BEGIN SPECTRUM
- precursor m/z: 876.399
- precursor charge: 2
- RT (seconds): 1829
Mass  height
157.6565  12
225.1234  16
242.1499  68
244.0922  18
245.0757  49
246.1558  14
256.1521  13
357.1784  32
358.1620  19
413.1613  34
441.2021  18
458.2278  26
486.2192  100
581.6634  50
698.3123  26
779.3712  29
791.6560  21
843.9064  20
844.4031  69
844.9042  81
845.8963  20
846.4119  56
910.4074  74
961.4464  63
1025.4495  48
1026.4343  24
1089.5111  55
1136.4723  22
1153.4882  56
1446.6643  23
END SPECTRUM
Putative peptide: VQEEGM(+15.99)DSEIGC(+57.02)LIR [60%]
Matched peaks: {"y12++": 698.31, "b3": 357.18, "b4": 486.22, "a4": 458.23, "p-CH4SO++": 844.40, "p-CH4SO++ M+1": 844.90}

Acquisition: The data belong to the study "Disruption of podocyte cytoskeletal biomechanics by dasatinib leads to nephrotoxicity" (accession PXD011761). The origin of the sample is Mus musculus. Recorded for this sample: strain: conditionally immortalized mouse podocyte line; material: differentiated podocytes (cultured cells); treatment: dasatinib; dose: 2 µM; time: 1 h treatment; extract: phosphotyrosine immunoprecipitation, in-gel trypsin digest. The proteins had been digested by trypsin. Data were collected on Q Exactive.